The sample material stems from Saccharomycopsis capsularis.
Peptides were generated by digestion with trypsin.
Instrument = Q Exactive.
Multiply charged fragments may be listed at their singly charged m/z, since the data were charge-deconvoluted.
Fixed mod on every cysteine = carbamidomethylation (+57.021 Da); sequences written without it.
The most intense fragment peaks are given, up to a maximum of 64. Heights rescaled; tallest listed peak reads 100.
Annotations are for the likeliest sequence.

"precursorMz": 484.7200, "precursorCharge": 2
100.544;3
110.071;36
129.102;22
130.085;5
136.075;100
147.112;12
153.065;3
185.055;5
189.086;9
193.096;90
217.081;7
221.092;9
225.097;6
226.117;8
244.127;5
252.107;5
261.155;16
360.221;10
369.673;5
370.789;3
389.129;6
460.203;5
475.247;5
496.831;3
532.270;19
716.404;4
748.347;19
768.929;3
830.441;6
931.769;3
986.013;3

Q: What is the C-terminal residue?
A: Lysine, written K.

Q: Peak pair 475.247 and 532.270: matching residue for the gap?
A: Observed difference: 57.023. Matching residue: glycine (G). Residue mass: 57.021.

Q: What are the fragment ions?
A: y1+ (147.112), y2+ (261.155), y3+ (360.221), y4+ (475.247), y5+ (532.270), y7+ (748.347), b2+ (221.092), y1-H2O+ (129.102), y1-NH3+ (130.085), y2-NH3+ (244.127), a2+ (193.096), internal SE-CO (189.086), internal SE (217.081), internal SEGD (389.129), Imm-Y (136.075)

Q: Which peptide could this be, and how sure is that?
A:
#1 GYSEGDVNK: near certain